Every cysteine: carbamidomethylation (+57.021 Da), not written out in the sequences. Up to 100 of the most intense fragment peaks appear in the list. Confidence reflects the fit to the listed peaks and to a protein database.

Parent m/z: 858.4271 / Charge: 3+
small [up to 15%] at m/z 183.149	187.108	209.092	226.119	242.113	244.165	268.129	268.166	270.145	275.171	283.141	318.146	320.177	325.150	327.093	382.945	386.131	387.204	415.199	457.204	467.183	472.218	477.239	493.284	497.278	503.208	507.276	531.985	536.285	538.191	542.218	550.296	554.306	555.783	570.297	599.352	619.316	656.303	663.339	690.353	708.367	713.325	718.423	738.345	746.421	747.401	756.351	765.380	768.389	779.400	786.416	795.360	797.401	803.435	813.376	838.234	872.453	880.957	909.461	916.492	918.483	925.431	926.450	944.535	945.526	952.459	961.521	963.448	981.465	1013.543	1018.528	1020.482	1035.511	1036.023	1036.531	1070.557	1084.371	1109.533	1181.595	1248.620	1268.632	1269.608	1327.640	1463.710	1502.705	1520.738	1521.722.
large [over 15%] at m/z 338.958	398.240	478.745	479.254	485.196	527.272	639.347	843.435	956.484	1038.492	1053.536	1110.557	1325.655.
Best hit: GSDGSVGPVGPAGPIGSAGPP(+15.99)GFP(+15.99)GAPGPK, probability 0.75
Neutral mass: 2572.259 Da
Peak identities:
- int(SV), 187.108
- int(GPA), 226.119
- int(P(+15.99)GA), 242.113
- y2+, 244.165
- int(GPP(+15.99)), 268.129
- int(GPI), 268.166
- int(GPAG), 283.141
- int(P(+15.99)GF), 318.146
- y7++, 320.177
- int(GPP(+15.99)G), 325.150
- b5-H2O+, 386.131
- y4+, 398.240
- int(PP(+15.99)GF), 415.199
- y10++, 478.745
- b6-H2O+, 485.196
- b6+, 503.208
- y11++, 527.272
- b7-H2O+, 542.218
- y12++, 555.783
- y7+, 639.347
- b9-H2O+, 738.345
- b9+, 756.351
- y17++, 768.389
- y8+, 786.416
- b10-H2O+, 795.360
- b10+, 813.376
- y9+, 843.435
- y20++, 880.957
- y21++, 909.461
- y10+, 956.484
- b12-H2O+, 963.448
- b12+, 981.465
- b13-H2O+, 1020.482
- y24++, 1036.023
- y24++ 13C, 1036.531
- b13+, 1038.492
- y11+, 1053.536
- y12+, 1110.557
- y13+, 1181.595
- b15+, 1248.620
- y14+, 1268.632
- y15+, 1325.655
- b18+, 1463.710
- b19+, 1520.738

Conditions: Organism(s): Homo sapiens. The sample: material: dermis (de-epithelialized skin); extract: 4 M guanidine hydrochloride (integral ECM fraction). Protease for the digest: trypsin. For these measurements the instrument was Q Exactive.